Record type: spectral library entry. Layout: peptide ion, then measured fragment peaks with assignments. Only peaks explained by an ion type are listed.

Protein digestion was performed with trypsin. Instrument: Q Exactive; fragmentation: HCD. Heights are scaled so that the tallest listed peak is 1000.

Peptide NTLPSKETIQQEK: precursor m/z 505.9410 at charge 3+
129.103:252 y1-H2O
147.113:118 y1
157.098:64 int(PS-CO)
185.093:57 int(PS)
187.145:86 int(TL-CO)
188.104:158 a2
198.088:101 b2-H2O
211.145:39 int(LP)
215.139:60 int(TL)
216.099:198 b2
216.135:58 int(SK)
276.156:50 y2
311.173:102 b3-H2O
386.203:50 y3-H2O
502.278:47 y8 2+
502.777:49 y8 2+ isotope
514.263:67 y4-H2O
532.275:104 y4
545.792:84 y9 2+
546.296:85 y9 2+ isotope
585.313:94 y10-H2O 2+
594.319:1000 y10 2+
641.858:57 y11-H2O 2+
645.363:44 y5
650.862:226 y11 2+
656.359:55 int(PSKETI)
746.407:76 y6
875.451:181 y7
1003.545:81 y8
1090.570:89 y9
Est. probability: 99%

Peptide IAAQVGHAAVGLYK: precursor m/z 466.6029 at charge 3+
101.072:234 imm Q
110.072:473 imm H
129.103:1000 y1-H2O
130.087:385 y1-NH3
136.076:437 imm Y
147.113:726 y1
157.134:622 a2
185.129:495 b2
256.166:86 b3
271.141:365 int(AAQ)
310.177:257 y2
429.747:170 y8 2+
458.262:161 y9 2+
480.282:144 y4
507.795:226 y10 2+
563.310:229 y11-NH3 2+
607.340:665 y12 2+
642.860:577 y13 2+
650.392:121 y6
721.426:234 y7
858.487:119 y8
915.508:568 y9
975.537:115 b11
1014.573:328 y10
Est. probability: 99%